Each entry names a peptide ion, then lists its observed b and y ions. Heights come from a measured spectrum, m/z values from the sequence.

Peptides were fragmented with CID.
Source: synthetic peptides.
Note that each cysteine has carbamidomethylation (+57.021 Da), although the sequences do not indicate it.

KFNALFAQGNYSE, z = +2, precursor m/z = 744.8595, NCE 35
peak_mz 920.499 | abundance 100 | ann b8
peak_mz 768.316 | abundance 99 | ann y7
peak_mz 721.403 | abundance 91 | ann b6
peak_mz 915.384 | abundance 85 | ann y8
peak_mz 697.279 | abundance 65 | ann y6
peak_mz 792.440 | abundance 58 | ann b7
peak_mz 574.335 | abundance 52 | ann b5
peak_mz 1254.627 | abundance 51 | ann b11
peak_mz 569.220 | abundance 40 | ann y5
peak_mz 671.333 | abundance 29 | ann b12^2+
peak_mz 1091.563 | abundance 27 | ann b10
peak_mz 627.817 | abundance 26 | ann b11^2+
peak_mz 1028.468 | abundance 19 | ann y9
peak_mz 398.156 | abundance 12 | ann y3
peak_mz 235.092 | abundance 11 | ann y2
peak_mz 977.520 | abundance 11 | ann b9
peak_mz 461.251 | abundance 8 | ann b4
peak_mz 546.285 | abundance 7 | ann b10^2+
peak_mz 1341.659 | abundance 7 | ann b12
peak_mz 512.199 | abundance 6 | ann y4
peak_mz 489.264 | abundance 5 | ann b9^2+
peak_mz 1213.548 | abundance 5 | ann y11
peak_mz 460.753 | abundance 4 | ann b8^2+
peak_mz 276.171 | abundance 2 | ann b2
peak_mz 361.205 | abundance 2 | ann b6^2+
peak_mz 390.214 | abundance 2 | ann b3
peak_mz 1099.505 | abundance 2 | ann y10
peak_mz 1360.617 | abundance 1 | ann y12

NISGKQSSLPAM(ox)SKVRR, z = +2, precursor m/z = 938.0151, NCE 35
peak_mz 915.489 | abundance 100 | ann b9
peak_mz 1700.911 | abundance 60 | ann b16
peak_mz 802.405 | abundance 50 | ann b8
peak_mz 792.451 | abundance 40 | ann y6
peak_mz 850.959 | abundance 40 | ann b16^2+
peak_mz 824.452 | abundance 30 | ann y15^2+
peak_mz 628.341 | abundance 20 | ann b6
peak_mz 645.415 | abundance 20 | ann y5
peak_mz 688.377 | abundance 20 | ann y12^2+
peak_mz 780.936 | abundance 20 | ann y14^2+
peak_mz 863.488 | abundance 20 | ann y7
peak_mz 880.994 | abundance 20 | ann y16^2+
peak_mz 960.541 | abundance 20 | ann y8
peak_mz 1230.615 | abundance 20 | ann b12
peak_mz 558.383 | abundance 10 | ann y4
peak_mz 715.373 | abundance 10 | ann b7
peak_mz 752.425 | abundance 10 | ann y13^2+
peak_mz 1247.689 | abundance 10 | ann y11

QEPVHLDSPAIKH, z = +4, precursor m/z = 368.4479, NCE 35
peak_mz 405.228 | abundance 100 | ann y11^3+
peak_mz 453.719 | abundance 23 | ann b8^2+
peak_mz 326.692 | abundance 20 | ann y6^2+
peak_mz 339.854 | abundance 20 | ann y9^3+
peak_mz 440.748 | abundance 16 | ann y8^2+
peak_mz 156.077 | abundance 10 | ann y1
peak_mz 397.256 | abundance 9 | ann y3
peak_mz 283.176 | abundance 6 | ann y5^2+
peak_mz 384.206 | abundance 6 | ann y7^2+
peak_mz 439.238 | abundance 6 | ann b12^3+
peak_mz 509.277 | abundance 5 | ann y9^2+
peak_mz 468.293 | abundance 4 | ann y4
peak_mz 284.172 | abundance 3 | ann y2
peak_mz 294.168 | abundance 2 | ann y8^3+
peak_mz 352.690 | abundance 2 | ann b6^2+
peak_mz 565.346 | abundance 2 | ann y5
peak_mz 156.769 | abundance 1 | ann y4^3+
peak_mz 199.132 | abundance 1 | ann y3^2+
peak_mz 652.378 | abundance 1 | ann y6

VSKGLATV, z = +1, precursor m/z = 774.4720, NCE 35
peak_mz 556.345 | abundance 100 | ann b6
peak_mz 657.393 | abundance 96 | ann b7
peak_mz 588.372 | abundance 58 | ann y6
peak_mz 485.308 | abundance 44 | ann b5
peak_mz 675.404 | abundance 18 | ann y7
peak_mz 372.224 | abundance 7 | ann b4
peak_mz 315.203 | abundance 6 | ann b3
peak_mz 460.277 | abundance 3 | ann y5

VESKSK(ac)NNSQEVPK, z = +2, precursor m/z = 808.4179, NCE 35
peak_mz 694.362 | abundance 100 | ann y12^2+
peak_mz 1372.670 | abundance 65 | ann b12
peak_mz 1172.591 | abundance 40 | ann y10
peak_mz 915.453 | abundance 20 | ann y8
peak_mz 244.166 | abundance 18 | ann y2
peak_mz 1144.559 | abundance 18 | ann b10
peak_mz 650.846 | abundance 12 | ann y11^2+
peak_mz 1085.559 | abundance 12 | ann y9
peak_mz 1273.602 | abundance 11 | ann b11
peak_mz 687.367 | abundance 9 | ann y6
peak_mz 701.383 | abundance 8 | ann b6
peak_mz 758.884 | abundance 8 | ann y13^2+
peak_mz 343.234 | abundance 7 | ann y3
peak_mz 801.410 | abundance 7 | ann y7
peak_mz 929.469 | abundance 7 | ann b8
peak_mz 637.305 | abundance 6 | ann b11^2+
peak_mz 531.277 | abundance 4 | ann b5
peak_mz 686.839 | abundance 4 | ann b12^2+
peak_mz 444.245 | abundance 3 | ann b4
peak_mz 472.277 | abundance 3 | ann y4
peak_mz 572.783 | abundance 3 | ann b10^2+
peak_mz 600.335 | abundance 3 | ann y5
peak_mz 1387.718 | abundance 3 | ann y12
peak_mz 316.150 | abundance 2 | ann b3
peak_mz 735.365 | abundance 2 | ann b13^2+
peak_mz 1016.501 | abundance 2 | ann b9
peak_mz 815.426 | abundance 1 | ann b7

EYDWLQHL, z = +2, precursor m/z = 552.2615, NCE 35
peak_mz 510.303 | abundance 100 | ann y4
peak_mz 397.219 | abundance 38 | ann y3
peak_mz 486.714 | abundance 24 | ann b7^2+
peak_mz 269.161 | abundance 20 | ann y2
peak_mz 811.410 | abundance 12 | ann y6
peak_mz 696.383 | abundance 11 | ann y5
peak_mz 406.208 | abundance 9 | ann y6^2+
peak_mz 487.740 | abundance 9 | ann y7^2+
peak_mz 707.304 | abundance 3 | ann b5
peak_mz 835.362 | abundance 3 | ann b6
peak_mz 293.113 | abundance 2 | ann b2
peak_mz 348.695 | abundance 2 | ann y5^2+
peak_mz 594.219 | abundance 2 | ann b4
peak_mz 408.140 | abundance 1 | ann b3
peak_mz 972.421 | abundance 1 | ann b7

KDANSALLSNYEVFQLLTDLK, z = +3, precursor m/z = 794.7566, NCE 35
peak_mz 953.999 | abundance 100 | ann b17^2+
peak_mz 1118.578 | abundance 93 | ann b20^2+
peak_mz 476.271 | abundance 75 | ann y4
peak_mz 1004.523 | abundance 54 | ann b18^2+
peak_mz 897.457 | abundance 53 | ann b16^2+
peak_mz 977.567 | abundance 45 | ann y8
peak_mz 589.356 | abundance 40 | ann y5
peak_mz 703.352 | abundance 33 | ann b13^2+
peak_mz 776.886 | abundance 33 | ann b14^2+
peak_mz 702.440 | abundance 26 | ann y6
peak_mz 840.915 | abundance 23 | ann b15^2+
peak_mz 375.224 | abundance 21 | ann y3
peak_mz 830.498 | abundance 20 | ann y7
peak_mz 1076.635 | abundance 20 | ann y9
peak_mz 785.412 | abundance 18 | ann y13^2+
peak_mz 813.446 | abundance 17 | ann b8
peak_mz 1062.036 | abundance 16 | ann b19^2+
peak_mz 700.362 | abundance 15 | ann b7
peak_mz 898.496 | abundance 15 | ann y15^2+
peak_mz 260.197 | abundance 13 | ann y2
peak_mz 1205.678 | abundance 12 | ann y10
peak_mz 653.817 | abundance 9 | ann b12^2+
peak_mz 1014.521 | abundance 8 | ann b10
peak_mz 841.954 | abundance 7 | ann y14^2+
peak_mz 489.287 | abundance 6 | ann y8^2+
peak_mz 684.874 | abundance 6 | ann y11^2+
peak_mz 900.479 | abundance 6 | ann b9
peak_mz 587.278 | abundance 5 | ann b6
peak_mz 1070.070 | abundance 4 | ann y19^2+
peak_mz 1177.585 | abundance 4 | ann b11
peak_mz 1306.627 | abundance 4 | ann b12
peak_mz 1405.696 | abundance 4 | ann b13
peak_mz 407.227 | abundance 3 | ann b8^2+
peak_mz 516.241 | abundance 3 | ann b5
peak_mz 538.821 | abundance 3 | ann y9^2+
peak_mz 603.342 | abundance 3 | ann y10^2+
peak_mz 741.896 | abundance 3 | ann y12^2+
peak_mz 415.753 | abundance 2 | ann y7^2+
peak_mz 934.014 | abundance 2 | ann y16^2+
peak_mz 1368.741 | abundance 2 | ann y11
peak_mz 1552.764 | abundance 2 | ann b14
peak_mz 429.209 | abundance 1 | ann b4
peak_mz 1034.552 | abundance 1 | ann y18^2+
peak_mz 1127.584 | abundance 1 | ann y20^2+
peak_mz 1569.816 | abundance 1 | ann y13

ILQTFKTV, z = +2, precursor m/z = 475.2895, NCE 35
peak_mz 723.404 | abundance 100 | ann y6
peak_mz 595.345 | abundance 71 | ann y5
peak_mz 227.175 | abundance 58 | ann b2
peak_mz 362.205 | abundance 56 | ann y6^2+
peak_mz 355.234 | abundance 45 | ann b3
peak_mz 219.134 | abundance 32 | ann y2
peak_mz 603.350 | abundance 32 | ann b5
peak_mz 832.493 | abundance 29 | ann b7
peak_mz 416.750 | abundance 28 | ann b7^2+
peak_mz 494.297 | abundance 26 | ann y4
peak_mz 731.445 | abundance 23 | ann b6
peak_mz 418.747 | abundance 22 | ann y7^2+
peak_mz 347.229 | abundance 17 | ann y3
peak_mz 456.282 | abundance 11 | ann b4
peak_mz 836.488 | abundance 11 | ann y7
peak_mz 298.176 | abundance 7 | ann y5^2+
peak_mz 366.226 | abundance 4 | ann b6^2+

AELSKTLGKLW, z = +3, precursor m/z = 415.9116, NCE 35
peak_mz 523.324 | abundance 100 | ann y9^2+
peak_mz 201.087 | abundance 13 | ann b2
peak_mz 466.782 | abundance 7 | ann y8^2+
peak_mz 503.298 | abundance 5 | ann y4
peak_mz 587.845 | abundance 5 | ann y10^2+
peak_mz 314.171 | abundance 2 | ann b3
peak_mz 372.219 | abundance 2 | ann b7^2+
peak_mz 359.218 | abundance 1 | ann y6^2+
peak_mz 401.203 | abundance 1 | ann b4